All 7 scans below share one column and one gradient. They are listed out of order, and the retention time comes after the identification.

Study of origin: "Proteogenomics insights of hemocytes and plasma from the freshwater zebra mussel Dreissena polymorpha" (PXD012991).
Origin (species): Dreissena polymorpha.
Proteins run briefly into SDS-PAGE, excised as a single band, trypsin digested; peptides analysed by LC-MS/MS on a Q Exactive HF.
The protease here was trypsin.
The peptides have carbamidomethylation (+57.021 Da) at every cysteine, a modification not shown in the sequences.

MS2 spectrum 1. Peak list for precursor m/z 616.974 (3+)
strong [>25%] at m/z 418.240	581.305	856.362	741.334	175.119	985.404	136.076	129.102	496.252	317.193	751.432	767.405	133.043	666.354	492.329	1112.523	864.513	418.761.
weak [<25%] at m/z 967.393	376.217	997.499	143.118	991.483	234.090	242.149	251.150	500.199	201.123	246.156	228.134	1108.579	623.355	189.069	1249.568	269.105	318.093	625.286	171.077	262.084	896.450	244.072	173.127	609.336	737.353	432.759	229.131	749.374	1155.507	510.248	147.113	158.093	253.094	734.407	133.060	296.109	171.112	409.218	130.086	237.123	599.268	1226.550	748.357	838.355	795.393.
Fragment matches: 175.119 y(1), 246.156 y(2), 317.193 y(3), 418.240 y(4), 581.305 y(5), 741.334 y(6), 856.362 y(7), 985.404 y(8), 1155.507 y(10), 1226.550 y(11), 492.329 b(4), 751.432 b(7), 376.217 b(7) 2+, 864.513 b(8), 432.759 b(8) 2+, 1108.579 b(10), 158.093 y(1)-NH3, 229.131 y(2)-NH3, 838.355 y(7)-H2O, 967.393 y(8)-H2O, 734.407 b(7)-NH3, 143.118 int GI-CO, 171.112 int GI, 242.149 int AGI, 251.150 int LH, 269.105 int HM, 133.043 imm. C(cam), 136.076 imm. Y
Proposed peptide: KLLHMAGIEDCYTAAR, high
Likely interfering peptide: CTVQLHDTETGLSAYR [z=3] - 262.084 b(2), 409.218 y(3), 496.252 y(4), 609.336 y(5), 666.354 y(6), 767.405 y(7), 896.450 y(8), 997.499 y(9), 1112.523 y(10)
Elution time: 43.3 minutes

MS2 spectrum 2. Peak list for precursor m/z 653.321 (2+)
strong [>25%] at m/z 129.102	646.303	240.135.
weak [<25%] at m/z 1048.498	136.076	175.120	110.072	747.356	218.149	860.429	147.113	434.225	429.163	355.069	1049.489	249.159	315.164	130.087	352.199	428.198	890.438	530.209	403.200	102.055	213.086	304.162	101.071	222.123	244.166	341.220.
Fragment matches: 147.113 y(1), 218.149 y(2), 434.225 y(4), 646.303 y(6), 747.356 y(7), 860.429 y(8), 1048.498 y(10), 315.164 b(3), 129.102 y(1)-H2O, 130.087 y(1)-NH3, 240.135 b(2)-H2O, 428.198 b(4)-H2O, 102.055 a(1), 213.086 int PD, 403.200 int GMIT, 429.163 int PDTD
Proposed peptide: EKGMITPDTDAK, high
Elution time: 23.9 minutes

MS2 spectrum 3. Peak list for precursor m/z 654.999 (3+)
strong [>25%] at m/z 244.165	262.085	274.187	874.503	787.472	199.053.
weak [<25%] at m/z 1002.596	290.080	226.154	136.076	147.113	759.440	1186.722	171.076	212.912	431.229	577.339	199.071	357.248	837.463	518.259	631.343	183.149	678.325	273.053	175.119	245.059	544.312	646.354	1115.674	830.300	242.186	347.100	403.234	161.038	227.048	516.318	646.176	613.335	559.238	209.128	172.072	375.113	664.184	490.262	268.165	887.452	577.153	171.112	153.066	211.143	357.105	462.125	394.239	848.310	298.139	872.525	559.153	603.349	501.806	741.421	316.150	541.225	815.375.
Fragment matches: 147.113 y(1), 244.165 y(2), 357.248 y(3), 577.339 y(5), 787.472 y(7), 394.239 y(7) 2+, 874.503 y(8), 1002.596 y(9), 501.806 y(9) 2+, 1115.674 y(10), 1186.722 y(11), 837.463 y(16) 2+, 290.080 b(2), 347.100 b(3), 462.125 b(4), 577.153 b(5), 664.184 b(6), 848.310 b(8), 226.154 y(2)-H2O, 559.153 b(5)-H2O, 646.176 b(6)-H2O, 830.300 b(8)-H2O, 262.085 a(2), 171.112 int IG, 183.149 int PI-CO, 211.143 int PI, 242.186 int IK, 268.165 int PIG, 298.139 int DSI-H2O, 316.150 int DSI, 375.113 int GDDS, 431.229 int PIGY, 544.312 int PIGYL, 136.076 imm. Y
Proposed peptide: CEGDDSIAIKSPIGYLPK, high
Elution time: 65.7 minutes

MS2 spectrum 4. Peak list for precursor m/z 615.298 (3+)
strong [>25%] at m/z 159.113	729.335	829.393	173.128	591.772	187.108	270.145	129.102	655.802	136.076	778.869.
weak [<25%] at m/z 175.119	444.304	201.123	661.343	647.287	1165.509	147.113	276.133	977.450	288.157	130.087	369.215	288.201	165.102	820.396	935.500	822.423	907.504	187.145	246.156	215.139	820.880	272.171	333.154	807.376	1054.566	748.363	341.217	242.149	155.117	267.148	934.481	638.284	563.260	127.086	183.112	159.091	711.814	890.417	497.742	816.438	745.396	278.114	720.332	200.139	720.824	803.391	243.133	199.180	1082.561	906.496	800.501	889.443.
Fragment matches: 175.119 y(1), 288.201 y(2), 444.304 y(3), 497.742 y(8) 2+, 563.260 y(9) 2+, 591.772 y(10) 2+, 655.802 y(11) 2+, 729.335 y(12) 2+, 778.869 y(13) 2+, 829.393 y(14) 2+, 187.108 b(2), 288.157 b(3), 890.417 y(7)-NH3, 977.450 y(8)-NH3, 1165.509 y(10)-NH3, 647.287 y(11)-NH3 2+, 720.332 y(12)-H2O 2+, 720.824 y(12)-NH3 2+, 820.880 y(14)-NH3 2+, 270.145 b(3)-H2O, 369.215 b(4)-H2O, 159.113 a(2), 173.128 int VT-CO, 183.112 int VT-H2O, 201.123 int VT, 276.133 int FQ, 333.154 int FQG
Proposed peptide: SVTVFQGMSSCTDRLR, high
Elution time: 52.1 minutes

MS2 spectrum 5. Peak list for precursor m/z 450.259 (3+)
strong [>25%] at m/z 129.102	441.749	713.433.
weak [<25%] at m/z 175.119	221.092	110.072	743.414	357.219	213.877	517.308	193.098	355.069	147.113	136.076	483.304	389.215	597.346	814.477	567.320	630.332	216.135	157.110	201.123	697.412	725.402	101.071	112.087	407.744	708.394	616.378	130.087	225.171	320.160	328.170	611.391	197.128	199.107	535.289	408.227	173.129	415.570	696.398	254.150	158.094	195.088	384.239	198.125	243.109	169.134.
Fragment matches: 147.113 y(1), 389.215 y(3), 517.308 y(4), 616.378 y(5), 713.433 y(6), 357.219 y(6) 2+, 814.477 y(7), 407.744 y(7) 2+, 567.320 y(10) 2+, 216.135 b(2), 535.289 b(5), 129.102 y(1)-H2O, 130.087 y(1)-NH3, 696.398 y(6)-NH3, 198.125 b(2)-H2O, 199.107 b(2)-NH3, 320.160 int GYV, 101.071 imm. Q, 136.076 imm. Y
Proposed peptide: SKGYVTPVKNQK, high
Elution time: 11.8 minutes

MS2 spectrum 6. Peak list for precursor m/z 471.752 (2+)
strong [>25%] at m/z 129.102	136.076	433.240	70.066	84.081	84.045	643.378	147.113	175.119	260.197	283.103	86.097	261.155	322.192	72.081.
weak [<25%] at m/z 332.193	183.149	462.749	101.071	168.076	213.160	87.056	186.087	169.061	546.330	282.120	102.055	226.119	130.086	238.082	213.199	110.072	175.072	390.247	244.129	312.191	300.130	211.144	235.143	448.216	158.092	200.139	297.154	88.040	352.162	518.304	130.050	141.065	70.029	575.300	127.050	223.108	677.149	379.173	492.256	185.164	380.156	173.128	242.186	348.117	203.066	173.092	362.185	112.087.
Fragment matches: 147.113 y(1), 261.155 y(2), 332.193 y(3), 433.240 y(4), 546.330 y(5), 643.378 y(6), 322.192 y(6) 2+, 186.087 b(2), 300.130 b(3), 129.102 y(1)-H2O, 130.086 y(1)-NH3, 244.129 y(2)-NH3, 168.076 b(2)-H2O, 169.061 b(2)-NH3, 282.120 b(3)-H2O, 283.103 b(3)-NH3, 379.173 b(4)-H2O, 380.156 b(4)-NH3, 492.256 b(5)-H2O, 101.071 a(1), 158.092 a(2), 462.749 prec-H2O 2+, 173.092 int TA, 183.149 int PI-CO, 211.144 int PI, 312.191 int PIT, 70.066 imm. P, 84.045 imm. Q-NH3, 84.081 imm. K-NH3, 86.097 imm. L/I, 87.056 imm. N
Proposed peptide: QGNPITANK, high
Elution time: 19.1 minutes

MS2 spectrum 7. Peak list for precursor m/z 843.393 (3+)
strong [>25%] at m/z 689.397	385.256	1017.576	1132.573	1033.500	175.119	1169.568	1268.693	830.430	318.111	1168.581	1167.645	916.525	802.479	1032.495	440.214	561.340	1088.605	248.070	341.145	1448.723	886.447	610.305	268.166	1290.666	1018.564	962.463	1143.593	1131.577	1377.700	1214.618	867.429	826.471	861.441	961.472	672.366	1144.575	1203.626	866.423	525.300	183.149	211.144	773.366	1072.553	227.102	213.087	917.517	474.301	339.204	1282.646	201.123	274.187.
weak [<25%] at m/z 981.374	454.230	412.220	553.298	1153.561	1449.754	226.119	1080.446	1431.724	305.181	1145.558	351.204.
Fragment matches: 175.119 y(1), 274.187 y(2), 474.301 y(4), 561.340 y(5), 689.397 y(6), 802.479 y(7), 916.525 y(8), 1017.576 y(9), 1088.605 y(10), 1203.626 y(11), 1290.666 y(12), 1377.700 y(13), 1448.723 y(14), 248.070 b(2), 981.374 b(9), 1080.446 b(10), 672.366 y(6)-NH3, 1431.724 y(14)-NH3, 268.166 int PAV, 339.204 int PAVA
Proposed peptide: SCFGMTEPAVASSDATNIQSSIVR, fairly high
Elution time: 69.6 minutes